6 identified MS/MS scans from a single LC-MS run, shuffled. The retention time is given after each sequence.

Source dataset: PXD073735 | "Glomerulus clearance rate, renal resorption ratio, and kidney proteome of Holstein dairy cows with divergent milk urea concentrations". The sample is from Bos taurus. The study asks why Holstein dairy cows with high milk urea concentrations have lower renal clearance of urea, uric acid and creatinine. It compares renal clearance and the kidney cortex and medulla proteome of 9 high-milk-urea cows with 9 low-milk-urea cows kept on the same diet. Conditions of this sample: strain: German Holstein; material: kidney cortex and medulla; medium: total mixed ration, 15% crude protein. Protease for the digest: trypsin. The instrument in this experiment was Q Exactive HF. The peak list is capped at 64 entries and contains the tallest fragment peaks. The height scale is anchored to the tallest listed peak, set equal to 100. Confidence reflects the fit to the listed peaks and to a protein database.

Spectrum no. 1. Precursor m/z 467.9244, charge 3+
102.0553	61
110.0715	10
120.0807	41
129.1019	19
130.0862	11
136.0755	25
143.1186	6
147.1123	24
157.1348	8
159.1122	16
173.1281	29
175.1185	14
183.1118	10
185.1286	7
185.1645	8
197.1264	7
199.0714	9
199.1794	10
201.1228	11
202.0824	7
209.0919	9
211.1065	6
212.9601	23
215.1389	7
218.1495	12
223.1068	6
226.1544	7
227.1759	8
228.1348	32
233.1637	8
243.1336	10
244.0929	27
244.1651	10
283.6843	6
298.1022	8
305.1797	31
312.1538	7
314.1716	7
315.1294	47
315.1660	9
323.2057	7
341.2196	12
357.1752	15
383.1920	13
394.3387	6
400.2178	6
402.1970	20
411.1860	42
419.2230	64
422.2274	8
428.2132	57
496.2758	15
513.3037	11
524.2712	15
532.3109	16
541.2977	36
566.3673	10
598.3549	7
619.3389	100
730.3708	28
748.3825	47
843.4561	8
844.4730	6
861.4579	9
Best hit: LNEALLESINSAK
Confidence: near certain
Ions assigned:
102.0553	61	imm E
110.0715	10	?
120.0807	41	?
129.1019	19	y1-H2O
130.0862	11	y1-NH3
136.0755	25	?
143.1186	6	?
147.1123	24	y1
157.1348	8	AL-CO internal
159.1122	16	?
173.1281	29	?
175.1185	14	?
183.1118	10	?
185.1286	7	AL internal
185.1645	8	?
197.1264	7	?
199.0714	9	?
199.1794	10	LL-CO internal
201.1228	11	y2-NH3
202.0824	7	NS internal
209.0919	9	?
211.1065	6	b2-NH3
212.9601	23	?
215.1389	7	LE-CO internal
218.1495	12	y2
223.1068	6	?
226.1544	7	?
227.1759	8	LL internal
228.1348	32	b2
233.1637	8	?
243.1336	10	LE internal
244.0929	27	NE internal
244.1651	10	?
283.6843	6	?
298.1022	8	?
305.1797	31	y3
312.1538	7	?
314.1716	7	EAL internal
315.1294	47	NEA internal
315.1660	9	SIN internal
323.2057	7	?
341.2196	12	?
357.1752	15	b3
383.1920	13	?
394.3387	6	?
400.2178	6	a4
402.1970	20	y4-NH3
411.1860	42	b4-NH3
419.2230	64	y4
422.2274	8	y8-H2O++
428.2132	57	b4
496.2758	15	?
513.3037	11	a5
524.2712	15	b5-NH3
532.3109	16	y5
541.2977	36	b5
566.3673	10	?
598.3549	7	?
619.3389	100	y6
730.3708	28	y7-H2O
748.3825	47	y7
843.4561	8	y8-H2O
844.4730	6	?
861.4579	9	y8
RT: 55.7 min

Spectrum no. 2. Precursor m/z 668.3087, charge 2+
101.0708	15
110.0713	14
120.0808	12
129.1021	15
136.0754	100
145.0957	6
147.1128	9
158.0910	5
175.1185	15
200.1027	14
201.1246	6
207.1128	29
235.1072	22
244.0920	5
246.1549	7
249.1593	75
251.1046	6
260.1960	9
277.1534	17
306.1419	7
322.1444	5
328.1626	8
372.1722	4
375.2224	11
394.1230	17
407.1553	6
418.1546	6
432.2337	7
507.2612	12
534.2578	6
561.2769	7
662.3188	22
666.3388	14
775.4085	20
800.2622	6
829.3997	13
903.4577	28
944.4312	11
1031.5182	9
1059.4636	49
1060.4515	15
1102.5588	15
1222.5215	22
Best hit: IYDDYYQDLK
Confidence: near certain
Ions assigned:
101.0708	15	imm Q
110.0713	14	?
120.0808	12	?
129.1021	15	y1-H2O
136.0754	100	imm Y
145.0957	6	?
147.1128	9	y1
158.0910	5	?
175.1185	15	?
200.1027	14	?
201.1246	6	?
207.1128	29	?
235.1072	22	?
244.0920	5	QD internal
246.1549	7	?
249.1593	75	a2
251.1046	6	?
260.1960	9	y2
277.1534	17	b2
306.1419	7	?
322.1444	5	?
328.1626	8	?
372.1722	4	?
375.2224	11	y3
394.1230	17	YDD internal
407.1553	6	YQD internal
418.1546	6	?
432.2337	7	?
507.2612	12	?
534.2578	6	?
561.2769	7	?
662.3188	22	?
666.3388	14	y5
775.4085	20	?
800.2622	6	?
829.3997	13	y6
903.4577	28	?
944.4312	11	y7
1031.5182	9	?
1059.4636	49	y8
1060.4515	15	?
1102.5588	15	?
1222.5215	22	y9
Likely interfering peptide: AYAQQLTEWAR (2+, m/z 668.83): 175.12 (y1) | 235.11 (b2) | 246.15 (y2) | 306.14 (b3) | 432.23 (y3) | 561.28 (y4) | 662.32 (y5) | 775.41 (y6) | 1031.52 (y8) | 1102.56 (y9)
RT: 49.8 min

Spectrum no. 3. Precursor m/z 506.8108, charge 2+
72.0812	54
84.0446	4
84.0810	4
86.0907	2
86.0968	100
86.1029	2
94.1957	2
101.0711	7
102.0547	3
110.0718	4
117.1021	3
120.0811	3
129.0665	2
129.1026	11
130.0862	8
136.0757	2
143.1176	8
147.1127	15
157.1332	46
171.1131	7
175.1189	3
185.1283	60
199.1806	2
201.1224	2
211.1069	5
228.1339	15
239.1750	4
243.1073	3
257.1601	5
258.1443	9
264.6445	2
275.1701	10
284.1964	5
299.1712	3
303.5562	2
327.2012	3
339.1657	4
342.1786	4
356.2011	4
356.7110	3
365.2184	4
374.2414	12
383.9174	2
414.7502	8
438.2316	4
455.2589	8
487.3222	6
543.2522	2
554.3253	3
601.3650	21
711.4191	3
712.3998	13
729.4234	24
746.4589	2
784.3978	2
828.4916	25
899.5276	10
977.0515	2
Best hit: LAVQNLVQK
Confidence: near certain
Ions assigned:
72.0812	54	imm V
84.0446	4	imm Q-NH3
84.0810	4	imm K-NH3
86.0907	2	?
86.0968	100	imm L/I
86.1029	2	?
94.1957	2	?
101.0711	7	imm Q
102.0547	3	?
110.0718	4	?
117.1021	3	?
120.0811	3	?
129.0665	2	?
129.1026	11	y1-H2O
130.0862	8	y1-NH3
136.0757	2	?
143.1176	8	AV-CO internal
147.1127	15	y1
157.1332	46	a2
171.1131	7	AV internal
175.1189	3	?
185.1283	60	b2
199.1806	2	?
201.1224	2	?
211.1069	5	?
228.1339	15	VQ internal
239.1750	4	?
243.1073	3	QN internal
257.1601	5	y2-H2O
258.1443	9	y2-NH3
264.6445	2	?
275.1701	10	y2
284.1964	5	b3
299.1712	3	AVQ internal
303.5562	2	?
327.2012	3	NLV internal
339.1657	4	?
342.1786	4	VQN internal
356.2011	4	?
356.7110	3	?
365.2184	4	y6++
374.2414	12	y3
383.9174	2	?
414.7502	8	y7++
438.2316	4	?
455.2589	8	VQNL internal
487.3222	6	y4
543.2522	2	?
554.3253	3	?
601.3650	21	y5
711.4191	3	?
712.3998	13	y6-NH3
729.4234	24	y6
746.4589	2	?
784.3978	2	?
828.4916	25	y7
899.5276	10	y8
977.0515	2	?
RT: 40.4 min

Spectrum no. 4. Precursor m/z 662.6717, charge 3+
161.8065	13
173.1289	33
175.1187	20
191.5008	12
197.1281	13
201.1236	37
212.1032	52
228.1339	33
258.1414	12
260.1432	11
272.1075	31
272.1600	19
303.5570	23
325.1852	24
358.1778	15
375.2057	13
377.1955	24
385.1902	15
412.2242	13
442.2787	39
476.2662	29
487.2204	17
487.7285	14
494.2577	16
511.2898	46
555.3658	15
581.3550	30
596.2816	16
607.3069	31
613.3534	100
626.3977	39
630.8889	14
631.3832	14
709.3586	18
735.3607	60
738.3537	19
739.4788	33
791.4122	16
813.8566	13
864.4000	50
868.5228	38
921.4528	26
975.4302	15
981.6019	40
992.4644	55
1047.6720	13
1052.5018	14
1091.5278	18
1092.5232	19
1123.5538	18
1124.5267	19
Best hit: VSPNLPC[+71.0371]IVQEGAMVMAR
Confidence: near certain
Ions assigned:
161.8065	13	?
173.1289	33	?
175.1187	20	y1
191.5008	12	?
197.1281	13	?
201.1236	37	?
212.1032	52	?
228.1339	33	?
258.1414	12	?
260.1432	11	?
272.1075	31	?
272.1600	19	?
303.5570	23	?
325.1852	24	PNL internal
358.1778	15	?
375.2057	13	?
377.1955	24	y3
385.1902	15	LPC[+71.0371] internal
412.2242	13	?
442.2787	39	?
476.2662	29	y4
487.2204	17	?
487.7285	14	y9-H2O++
494.2577	16	b5-NH3
511.2898	46	b5
555.3658	15	?
581.3550	30	?
596.2816	16	PNLPC[+71.0371] internal
607.3069	31	y5
613.3534	100	?
626.3977	39	?
630.8889	14	?
631.3832	14	?
709.3586	18	?
735.3607	60	y7
738.3537	19	y13++
739.4788	33	?
791.4122	16	?
813.8566	13	?
864.4000	50	y8
868.5228	38	?
921.4528	26	?
975.4302	15	y9-NH3
981.6019	40	?
992.4644	55	y9
1047.6720	13	?
1052.5018	14	?
1091.5278	18	y10
1092.5232	19	y10 13C
1123.5538	18	?
1124.5267	19	?
Likely interfering peptide: VPM[+15.9949]LELALPGLR (2+, m/z 662.89): 197.13 (b2) | 442.28 (y4) | 626.40 (y6) | 739.48 (y7) | 868.52 (y8) | 981.60 (y9)
RT: 76.4 min

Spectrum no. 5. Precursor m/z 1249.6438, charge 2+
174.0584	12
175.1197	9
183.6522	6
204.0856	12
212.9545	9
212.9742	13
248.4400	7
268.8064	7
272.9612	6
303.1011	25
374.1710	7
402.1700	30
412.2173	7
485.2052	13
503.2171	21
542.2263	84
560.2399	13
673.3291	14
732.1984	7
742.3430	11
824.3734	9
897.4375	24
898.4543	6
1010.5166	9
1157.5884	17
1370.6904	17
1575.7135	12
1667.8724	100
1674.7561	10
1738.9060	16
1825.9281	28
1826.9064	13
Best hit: [+42.0106]-MEVTGLSAPTVNVFISSSLNSFR
Confidence: very likely
Ions assigned:
174.0584	12	b1
175.1197	9	y1
183.6522	6	?
204.0856	12	?
212.9545	9	?
212.9742	13	?
248.4400	7	?
268.8064	7	?
272.9612	6	?
303.1011	25	b2
374.1710	7	a3
402.1700	30	b3
412.2173	7	PTVN internal
485.2052	13	b4-H2O
503.2171	21	b4
542.2263	84	b5-H2O
560.2399	13	b5
673.3291	14	b6
732.1984	7	?
742.3430	11	b7-H2O
824.3734	9	?
897.4375	24	y8
898.4543	6	?
1010.5166	9	y9
1157.5884	17	y10
1370.6904	17	y12
1575.7135	12	?
1667.8724	100	y15
1674.7561	10	?
1738.9060	16	y16
1825.9281	28	y17
1826.9064	13	?
RT: 85.8 min

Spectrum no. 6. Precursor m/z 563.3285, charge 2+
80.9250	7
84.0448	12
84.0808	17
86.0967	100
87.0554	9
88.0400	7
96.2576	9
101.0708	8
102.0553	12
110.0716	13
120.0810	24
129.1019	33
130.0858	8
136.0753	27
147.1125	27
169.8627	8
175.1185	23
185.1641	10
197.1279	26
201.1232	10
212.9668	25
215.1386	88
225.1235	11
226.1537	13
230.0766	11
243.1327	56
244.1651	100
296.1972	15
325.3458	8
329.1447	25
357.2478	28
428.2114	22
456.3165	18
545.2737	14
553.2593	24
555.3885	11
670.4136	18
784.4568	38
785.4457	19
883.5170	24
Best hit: ELVNDVVLPK
Confidence: near certain
Ions assigned:
80.9250	7	?
84.0448	12	imm E-H2O
84.0808	17	imm K-NH3
86.0967	100	imm L/I
87.0554	9	imm N
88.0400	7	imm D
96.2576	9	?
101.0708	8	?
102.0553	12	a1
110.0716	13	?
120.0810	24	?
129.1019	33	y1-H2O
130.0858	8	y1-NH3
136.0753	27	?
147.1125	27	y1
169.8627	8	?
175.1185	23	?
185.1641	10	?
197.1279	26	?
201.1232	10	?
212.9668	25	?
215.1386	88	a2
225.1235	11	b2-H2O
226.1537	13	y2-H2O
230.0766	11	ND internal
243.1327	56	b2
244.1651	100	y2
296.1972	15	?
325.3458	8	?
329.1447	25	VND internal
357.2478	28	y3
428.2114	22	VNDV internal
456.3165	18	y4
545.2737	14	?
553.2593	24	b5-H2O
555.3885	11	y5
670.4136	18	y6
784.4568	38	y7
785.4457	19	?
883.5170	24	y8
RT: 54.5 min